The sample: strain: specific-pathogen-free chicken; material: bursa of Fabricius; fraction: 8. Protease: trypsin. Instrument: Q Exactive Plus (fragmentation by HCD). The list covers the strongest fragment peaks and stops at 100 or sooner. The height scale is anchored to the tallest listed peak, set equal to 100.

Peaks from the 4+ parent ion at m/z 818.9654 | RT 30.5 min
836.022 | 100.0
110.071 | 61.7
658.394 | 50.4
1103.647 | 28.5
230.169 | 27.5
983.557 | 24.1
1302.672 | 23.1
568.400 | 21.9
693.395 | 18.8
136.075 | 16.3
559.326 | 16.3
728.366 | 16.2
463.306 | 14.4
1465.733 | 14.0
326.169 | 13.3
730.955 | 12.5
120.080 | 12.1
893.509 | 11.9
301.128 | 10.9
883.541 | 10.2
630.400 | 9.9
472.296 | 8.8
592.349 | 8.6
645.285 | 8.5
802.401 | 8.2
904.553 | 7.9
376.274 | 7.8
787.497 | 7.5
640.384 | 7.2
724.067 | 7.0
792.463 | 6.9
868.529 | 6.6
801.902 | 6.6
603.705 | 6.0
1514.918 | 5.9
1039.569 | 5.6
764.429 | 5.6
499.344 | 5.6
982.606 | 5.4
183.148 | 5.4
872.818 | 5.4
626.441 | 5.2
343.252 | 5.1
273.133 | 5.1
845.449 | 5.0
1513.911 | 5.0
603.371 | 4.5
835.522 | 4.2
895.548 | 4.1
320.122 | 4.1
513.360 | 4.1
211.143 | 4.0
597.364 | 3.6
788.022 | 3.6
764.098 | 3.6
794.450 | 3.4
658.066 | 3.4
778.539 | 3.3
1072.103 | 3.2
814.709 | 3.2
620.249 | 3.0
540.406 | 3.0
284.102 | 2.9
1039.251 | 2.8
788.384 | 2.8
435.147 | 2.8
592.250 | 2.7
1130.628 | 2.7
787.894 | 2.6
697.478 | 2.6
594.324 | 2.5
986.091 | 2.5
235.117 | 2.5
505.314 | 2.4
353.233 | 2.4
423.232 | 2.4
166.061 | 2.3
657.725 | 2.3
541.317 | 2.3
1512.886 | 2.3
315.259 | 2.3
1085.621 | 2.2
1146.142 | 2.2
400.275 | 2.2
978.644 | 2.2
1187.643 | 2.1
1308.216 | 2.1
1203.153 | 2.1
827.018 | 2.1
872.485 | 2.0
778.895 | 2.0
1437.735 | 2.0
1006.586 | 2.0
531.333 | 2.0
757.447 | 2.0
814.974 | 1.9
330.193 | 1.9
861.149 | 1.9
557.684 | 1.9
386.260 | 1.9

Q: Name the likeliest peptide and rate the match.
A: (tmt)-LESVPLDFGDYHPLK(tmt)PITVTESK(tmt) - 99%

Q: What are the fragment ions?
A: y11(2+) = 836.022; imm H = 110.071; b4 = 658.394; y8 = 1103.647; whole tag = 230.169; b7 = 983.557; b10 = 1302.672; internal PLK(tmt) = 568.400; y4 = 693.395; imm Y = 136.075; b3 = 559.326; y2 = 463.306; b11 = 1465.733; internal PLD = 326.169; y9(2+) = 730.955; imm F = 120.080; y6 = 893.509; internal YH = 301.128; a4 = 630.400; b2 = 472.296; y3 = 592.349; internal PLDFGD = 645.285; b12(2+) iso1 = 802.401; y12(2+) = 904.553; y1 = 376.274; y10(2+) = 787.497; b4-H2O = 640.384; b15(3+) = 724.067; y5 = 792.463; b6 = 868.529; b12(2+) = 801.902; y12(3+) iso1 = 603.705; y16(3+) iso1 = 764.429; internal PL-CO = 183.148; y19(3+) iso1 = 872.818; b1 = 343.252; internal YH-CO = 273.133; y12(3+) = 603.371; y12-H2O(2+) = 895.548; internal DFG = 320.122; internal PL = 211.143; y16(3+) = 764.098; internal PLK(tmt)PI = 778.539; y15(2+) = 1072.103; p-NH3(4+) = 814.709; internal DFGD = 435.147; b8 = 1130.628; y13(2+) = 986.091; internal HP = 235.117; y13(3+) = 657.725; b3-H2O = 541.317; a1 = 315.259; b9 = 1187.643; y19(2+) = 1308.216; y17(2+) = 1203.153; y11-H2O(2+) = 827.018; y19(3+) = 872.485; a11 = 1437.735; y7 = 1006.586; a3 = 531.333; y11(3+) = 557.684

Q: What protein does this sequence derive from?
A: VPS35 endosomal protein-sorting factor-like (C16orf62, A0A8V0YX79), residues 38 to 60.

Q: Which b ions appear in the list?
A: b1, b2, b3, b4, b6, b7, b8, b9, b10, b11, b12 and b15.

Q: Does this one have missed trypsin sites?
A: No site was missed.

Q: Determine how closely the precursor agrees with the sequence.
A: The calculated m/z equals 818.9651; accordingly, the error equals +0.4 ppm.